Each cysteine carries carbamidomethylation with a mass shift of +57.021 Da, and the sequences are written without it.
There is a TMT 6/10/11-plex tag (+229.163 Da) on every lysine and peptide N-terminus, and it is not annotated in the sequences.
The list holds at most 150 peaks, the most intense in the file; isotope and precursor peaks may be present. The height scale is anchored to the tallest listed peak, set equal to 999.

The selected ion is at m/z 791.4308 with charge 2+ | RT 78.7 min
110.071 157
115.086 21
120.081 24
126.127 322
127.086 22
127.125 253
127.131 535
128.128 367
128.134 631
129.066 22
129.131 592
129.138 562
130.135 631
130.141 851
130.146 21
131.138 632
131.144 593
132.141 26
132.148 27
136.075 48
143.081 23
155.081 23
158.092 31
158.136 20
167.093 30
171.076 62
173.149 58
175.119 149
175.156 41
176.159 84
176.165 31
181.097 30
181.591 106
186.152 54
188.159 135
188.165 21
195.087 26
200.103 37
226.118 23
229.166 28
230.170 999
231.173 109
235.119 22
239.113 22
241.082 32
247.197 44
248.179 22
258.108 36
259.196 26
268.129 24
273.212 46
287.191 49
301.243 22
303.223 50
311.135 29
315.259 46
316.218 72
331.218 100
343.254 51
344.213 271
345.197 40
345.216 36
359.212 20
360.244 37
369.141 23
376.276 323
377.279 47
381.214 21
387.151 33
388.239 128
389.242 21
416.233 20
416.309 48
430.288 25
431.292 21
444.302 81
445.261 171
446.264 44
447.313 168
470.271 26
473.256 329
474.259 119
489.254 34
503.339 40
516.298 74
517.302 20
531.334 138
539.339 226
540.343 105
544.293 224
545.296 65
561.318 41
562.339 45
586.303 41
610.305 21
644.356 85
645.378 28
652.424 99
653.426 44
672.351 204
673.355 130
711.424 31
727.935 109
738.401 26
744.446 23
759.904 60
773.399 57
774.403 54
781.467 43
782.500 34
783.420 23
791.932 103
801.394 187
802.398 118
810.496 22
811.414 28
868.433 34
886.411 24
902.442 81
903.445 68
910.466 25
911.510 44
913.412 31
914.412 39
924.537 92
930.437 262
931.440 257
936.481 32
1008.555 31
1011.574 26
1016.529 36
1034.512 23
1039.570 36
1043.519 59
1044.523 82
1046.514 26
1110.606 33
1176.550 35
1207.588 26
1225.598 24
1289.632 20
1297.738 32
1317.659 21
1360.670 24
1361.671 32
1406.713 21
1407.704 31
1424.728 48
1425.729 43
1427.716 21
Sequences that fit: {"NEAQEEIYK": "firm"}
PTMs: only the fixed ones | Chemical formula: C64[13C]8H114N14[15N]2O23 | Error: +1.2 ppm | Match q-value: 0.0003 | Measured neutral mass: 1580.847 Da | Order not shown by the fragments: none
Assignments: 126.127 = tag reporter, 127.125 = tag reporter, 127.131 = tag reporter, 128.128 = tag reporter, 128.134 = tag reporter, 129.131 = tag reporter, 129.138 = tag reporter, 130.135 = tag reporter, 130.141 = tag reporter, 130.146 = tag reporter, 131.138 = tag reporter, 131.144 = tag reporter, 132.141 = tag reporter isotope, 132.148 = tag reporter isotope, 136.075 = Y immonium, 230.170 = whole tag, 231.173 = whole tag isotope, 316.218 = a1, 344.213 = b1, 345.216 = b1 isotope, 369.141 = QEE-18 internal, 376.276 = y1, 377.279 = y1 isotope, 387.151 = QEE internal, 445.261 = a2, 446.264 = a2 isotope, 473.256 = b2, 474.259 = b2 isotope, 516.298 = a3, 517.302 = a3 isotope, 539.339 = y2, 540.343 = y2 isotope, 544.293 = b3, 545.296 = b3 isotope, 644.356 = a4, 652.424 = y3, 653.426 = y3 isotope, 672.351 = b4, 673.355 = b4 isotope, 773.399 = a5, 774.403 = a5 isotope, 781.467 = y4, 801.394 = b5, 802.398 = b5 isotope, 902.442 = a6, 903.445 = a6 isotope, 913.412 = b6-17, 930.437 = b6, 931.440 = b6 isotope, 1043.519 = b7

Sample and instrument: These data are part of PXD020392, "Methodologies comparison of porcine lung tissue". Sample from Sus scrofa domesticus. The digesting enzyme was trypsin. Instrument: Orbitrap Fusion Lumos; fragmentation: HCD.